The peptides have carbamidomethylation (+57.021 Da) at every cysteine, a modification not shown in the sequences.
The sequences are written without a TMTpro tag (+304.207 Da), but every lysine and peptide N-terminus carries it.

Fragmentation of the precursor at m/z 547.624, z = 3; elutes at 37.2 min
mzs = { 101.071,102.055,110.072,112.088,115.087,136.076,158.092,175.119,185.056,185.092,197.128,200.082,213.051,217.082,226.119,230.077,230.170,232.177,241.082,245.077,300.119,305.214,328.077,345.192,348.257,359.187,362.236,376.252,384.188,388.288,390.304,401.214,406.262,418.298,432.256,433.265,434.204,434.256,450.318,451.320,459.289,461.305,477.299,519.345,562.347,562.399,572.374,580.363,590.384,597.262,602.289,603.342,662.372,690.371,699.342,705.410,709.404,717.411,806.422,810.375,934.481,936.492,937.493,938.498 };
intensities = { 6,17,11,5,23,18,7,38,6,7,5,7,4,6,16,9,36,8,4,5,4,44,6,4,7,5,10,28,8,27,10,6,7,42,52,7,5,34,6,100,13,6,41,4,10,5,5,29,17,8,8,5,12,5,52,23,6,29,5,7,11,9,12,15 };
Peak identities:
mz,ion
175.12,y1
401.21,y3
602.29,y5
699.34,y6
418.30,b1
717.41,b4
158.09,y1-NH3
384.19,y3-NH3
810.38,y7-NH3
390.30,a1
300.12,int PSD
101.07,imm. Q
102.06,imm. E
112.09,imm. R-NH3
305.21,intact tag
Best candidate: LPSDPQPSNPER, 0.99
Formula: C64[13C]7H114N18[15N]2O24
Calculated mass: 1639.8490 Da
Share of listed intensity explained: 29%
Bonds covered: 6 of 11
Order taken from the database: P2-D4, P5-Q6, S8-N9, P10-E11
Likely also present: ATLDNDEEK (3+), giving y1 451.32, b2 477.30, y2 580.36, b3 590.38, b4 705.41, y3 709.40, b6 934.48

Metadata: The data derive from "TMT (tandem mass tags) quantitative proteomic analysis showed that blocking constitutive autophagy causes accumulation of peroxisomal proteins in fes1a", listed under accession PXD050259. Species: Arabidopsis thaliana. Experimental condition: material: seedlings; medium: MS solid medium. Digestion protease: trypsin. Data were collected with HCD fragmentation on Q Exactive HF.